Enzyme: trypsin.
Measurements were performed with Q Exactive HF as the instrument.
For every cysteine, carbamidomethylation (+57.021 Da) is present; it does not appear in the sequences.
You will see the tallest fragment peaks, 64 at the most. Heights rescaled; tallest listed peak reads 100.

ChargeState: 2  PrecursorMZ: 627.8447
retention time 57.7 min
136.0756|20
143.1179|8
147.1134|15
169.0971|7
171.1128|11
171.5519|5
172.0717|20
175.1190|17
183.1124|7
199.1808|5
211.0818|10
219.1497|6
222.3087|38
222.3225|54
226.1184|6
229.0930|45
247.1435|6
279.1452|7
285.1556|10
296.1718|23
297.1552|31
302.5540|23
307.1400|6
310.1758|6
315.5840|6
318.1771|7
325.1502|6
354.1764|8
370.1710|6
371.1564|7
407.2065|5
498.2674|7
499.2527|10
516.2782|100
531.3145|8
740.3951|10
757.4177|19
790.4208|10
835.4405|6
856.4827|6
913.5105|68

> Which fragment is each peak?
516.2782	y5
913.5105	y9
229.0930	b3
172.0717	b2
757.4177	y7
147.1134	y1
171.1128	internal-GI
211.0818	b3-H2O
740.3951	y7-NH3
285.1556	internal-NGI
499.2527	y5-NH3
143.1179	internal-GI-CO
498.2674	b6
318.1771	y3
856.4827	y8
370.1710	internal-PTGN
325.1502	b4-NH3

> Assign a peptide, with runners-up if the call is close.
GNGIGVQLPTGNK, 99%

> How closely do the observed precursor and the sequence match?
+1.6 ppm, based on a calculated m/z of 627.8437.

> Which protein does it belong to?
1-deoxy-D-xylulose-5-phosphate synthase (KK1_004324, A0A151ST76), residues 547 to 559.

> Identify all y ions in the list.
y1, y3, y5, y7, y8 and y9.